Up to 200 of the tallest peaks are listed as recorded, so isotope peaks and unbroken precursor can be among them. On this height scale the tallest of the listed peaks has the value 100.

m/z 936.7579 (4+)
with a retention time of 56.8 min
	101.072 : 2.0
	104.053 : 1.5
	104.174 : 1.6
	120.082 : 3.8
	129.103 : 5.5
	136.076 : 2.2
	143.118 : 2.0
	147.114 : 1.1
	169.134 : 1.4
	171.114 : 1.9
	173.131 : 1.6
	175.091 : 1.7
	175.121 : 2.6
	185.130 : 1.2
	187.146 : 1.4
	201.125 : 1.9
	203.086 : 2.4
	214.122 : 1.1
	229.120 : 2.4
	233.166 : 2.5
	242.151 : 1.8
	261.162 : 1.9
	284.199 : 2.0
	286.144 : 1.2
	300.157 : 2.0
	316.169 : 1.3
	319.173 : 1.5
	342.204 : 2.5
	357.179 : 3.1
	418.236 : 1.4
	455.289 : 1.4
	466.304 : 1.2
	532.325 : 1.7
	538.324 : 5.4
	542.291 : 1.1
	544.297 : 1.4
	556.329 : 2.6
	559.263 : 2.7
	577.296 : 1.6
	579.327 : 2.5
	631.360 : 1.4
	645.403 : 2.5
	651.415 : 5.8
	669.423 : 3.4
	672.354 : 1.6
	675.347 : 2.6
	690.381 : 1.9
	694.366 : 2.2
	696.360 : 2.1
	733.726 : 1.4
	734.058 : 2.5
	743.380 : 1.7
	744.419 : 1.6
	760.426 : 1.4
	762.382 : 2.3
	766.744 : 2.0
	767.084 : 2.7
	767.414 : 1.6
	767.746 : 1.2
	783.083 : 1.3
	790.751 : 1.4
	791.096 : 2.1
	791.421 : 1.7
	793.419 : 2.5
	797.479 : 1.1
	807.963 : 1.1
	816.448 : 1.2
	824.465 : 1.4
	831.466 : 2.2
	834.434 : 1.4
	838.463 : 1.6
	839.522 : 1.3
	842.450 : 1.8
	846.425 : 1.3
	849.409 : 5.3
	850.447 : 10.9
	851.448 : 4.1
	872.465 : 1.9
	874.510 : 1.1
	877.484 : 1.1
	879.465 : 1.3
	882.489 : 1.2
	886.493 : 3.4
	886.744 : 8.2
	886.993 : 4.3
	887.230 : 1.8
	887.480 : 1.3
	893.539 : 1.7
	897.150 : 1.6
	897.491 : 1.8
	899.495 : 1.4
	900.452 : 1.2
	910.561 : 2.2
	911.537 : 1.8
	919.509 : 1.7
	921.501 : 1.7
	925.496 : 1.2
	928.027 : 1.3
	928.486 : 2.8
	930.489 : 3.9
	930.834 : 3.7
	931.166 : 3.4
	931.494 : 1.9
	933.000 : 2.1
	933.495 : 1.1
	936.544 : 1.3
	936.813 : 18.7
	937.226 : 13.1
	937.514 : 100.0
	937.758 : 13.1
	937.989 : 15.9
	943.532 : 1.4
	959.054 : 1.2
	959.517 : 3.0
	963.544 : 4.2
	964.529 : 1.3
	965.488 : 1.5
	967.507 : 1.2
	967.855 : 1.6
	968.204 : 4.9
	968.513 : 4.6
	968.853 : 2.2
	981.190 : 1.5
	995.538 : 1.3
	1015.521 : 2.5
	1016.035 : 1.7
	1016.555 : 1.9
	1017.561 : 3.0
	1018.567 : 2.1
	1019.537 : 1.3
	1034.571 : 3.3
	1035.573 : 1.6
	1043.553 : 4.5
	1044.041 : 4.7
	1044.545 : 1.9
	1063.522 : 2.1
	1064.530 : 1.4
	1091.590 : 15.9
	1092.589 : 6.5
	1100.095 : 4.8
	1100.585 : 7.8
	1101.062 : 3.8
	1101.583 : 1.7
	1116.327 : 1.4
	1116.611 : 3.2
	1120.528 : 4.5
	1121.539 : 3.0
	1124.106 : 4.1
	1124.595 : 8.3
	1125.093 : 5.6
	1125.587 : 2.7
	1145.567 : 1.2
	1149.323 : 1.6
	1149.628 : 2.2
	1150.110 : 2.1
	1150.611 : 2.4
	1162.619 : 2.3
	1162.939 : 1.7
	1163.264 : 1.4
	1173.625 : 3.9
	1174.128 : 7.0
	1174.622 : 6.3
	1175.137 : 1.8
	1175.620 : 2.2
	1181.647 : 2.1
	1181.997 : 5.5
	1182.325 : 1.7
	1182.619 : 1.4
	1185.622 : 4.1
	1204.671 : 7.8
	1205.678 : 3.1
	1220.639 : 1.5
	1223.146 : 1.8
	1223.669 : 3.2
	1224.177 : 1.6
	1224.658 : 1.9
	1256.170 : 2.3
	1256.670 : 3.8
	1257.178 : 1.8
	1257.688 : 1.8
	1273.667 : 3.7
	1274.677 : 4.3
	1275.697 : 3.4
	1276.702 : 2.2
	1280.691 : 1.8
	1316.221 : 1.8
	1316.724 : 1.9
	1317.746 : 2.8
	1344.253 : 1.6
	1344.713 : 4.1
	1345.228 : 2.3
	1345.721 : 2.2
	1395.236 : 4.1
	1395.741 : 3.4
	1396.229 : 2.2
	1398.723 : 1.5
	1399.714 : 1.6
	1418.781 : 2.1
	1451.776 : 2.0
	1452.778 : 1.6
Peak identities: 175.12 (y1) | 532.33 (y5) | 645.40 (y6) | 760.43 (y7) | 831.47 (y8) | 1017.56 (y10) | 744.42 (y14^2) | 959.05 (y18^2) | 1016.56 (y19^2) | 1124.60 (y21^2) | 1174.13 (y22^2) | 783.08 (y22^3) | 1223.67 (y23^2) | 1316.22 (y25^2) | 1344.71 (y26^2) | 1395.24 (y27^2) | 930.49 (y27^3) | 1451.78 (y28^2) | 968.20 (y28^3) | 203.09 (b2) | 316.17 (b3) | 559.26 (b5) | 672.35 (b6) | 743.38 (b7) | 842.45 (b8) | 1185.62 (b23^2) | 1280.69 (b13-H2O) | 1398.72 (b27-H2O^2) | 175.09 (a2) | 101.07 (Q immonium) | 104.05 (M immonium) | 1018.57 (y10 M+1) | 1125.09 (y21^2 M+1) | 1125.59 (y21^2 M+2) | 1174.62 (y22^2 M+1) | 1224.18 (y23^2 M+1) | 1316.72 (y25^2 M+1) | 1395.74 (y27^2 M+1)
Match: AMLQDIAVLTGGQVVSEDMGIKLEN(deam)ISVADLGTAKR (70%); alternatively something else (30%)

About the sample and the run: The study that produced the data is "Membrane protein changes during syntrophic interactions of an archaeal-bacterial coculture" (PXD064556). The study covers Nitratidesulfovibrio vulgaris str. Hildenborough and Methanococcus maripaludis S2. Sample conditions: material: whole cells; medium: CCMA medium, anaerobic, 37 °C; time: stationary phase. Proteins were digested with trypsin. Instrument used: Orbitrap Exploris 480. Fragmentation used: HCD.